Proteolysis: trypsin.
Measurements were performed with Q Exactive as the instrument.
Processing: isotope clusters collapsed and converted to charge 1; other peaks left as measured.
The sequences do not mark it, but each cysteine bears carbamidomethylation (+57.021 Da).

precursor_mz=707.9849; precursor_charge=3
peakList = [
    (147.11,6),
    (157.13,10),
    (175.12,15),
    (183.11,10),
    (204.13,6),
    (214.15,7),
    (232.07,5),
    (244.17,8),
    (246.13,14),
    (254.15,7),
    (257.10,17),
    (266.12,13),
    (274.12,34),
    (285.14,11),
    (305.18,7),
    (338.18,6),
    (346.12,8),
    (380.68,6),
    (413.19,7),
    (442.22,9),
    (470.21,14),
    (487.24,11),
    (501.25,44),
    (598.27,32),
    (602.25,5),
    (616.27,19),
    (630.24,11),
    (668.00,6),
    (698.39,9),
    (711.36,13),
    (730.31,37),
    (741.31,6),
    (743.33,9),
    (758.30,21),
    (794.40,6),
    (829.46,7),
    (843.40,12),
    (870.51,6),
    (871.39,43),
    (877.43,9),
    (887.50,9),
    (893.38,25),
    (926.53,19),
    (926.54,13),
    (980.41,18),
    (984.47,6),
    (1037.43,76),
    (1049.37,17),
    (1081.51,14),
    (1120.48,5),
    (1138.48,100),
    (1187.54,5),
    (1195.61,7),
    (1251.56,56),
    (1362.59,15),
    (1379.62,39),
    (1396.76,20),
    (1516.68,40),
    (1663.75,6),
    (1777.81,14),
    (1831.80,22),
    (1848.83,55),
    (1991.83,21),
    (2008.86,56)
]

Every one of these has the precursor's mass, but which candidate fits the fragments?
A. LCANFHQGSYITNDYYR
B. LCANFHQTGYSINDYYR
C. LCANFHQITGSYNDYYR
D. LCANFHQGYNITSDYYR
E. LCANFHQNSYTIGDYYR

LCANFHQITGSYNDYYR, candidate C. b and y ions matched: 15 for A, 16 for B, 19 for C, 14 for D and 14 for E.

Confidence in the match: 99%
Fragment annotation:
y9: 1138.48
y8: 1037.43
y10: 1251.56
y16: 2008.86
y15: 1848.83
y3: 501.25
b7: 871.39
y12: 1516.68
y11: 1379.62
y5: 730.31
b2: 274.12
y6: 893.38
y15-NH3: 1831.80
y16-NH3: 1991.83
y4: 616.27
y7: 980.41
y1: 175.12
y11-NH3: 1362.59
internal ANFH: 470.21
a2: 246.13
internal HQ: 266.12
a7: 843.40
internal FH: 285.14
b6: 743.33
internal CAN: 346.12
internal FHQ: 413.19
b8: 984.47
y2: 338.18
y13: 1663.75
internal CA: 232.07
y9-H2O: 1120.48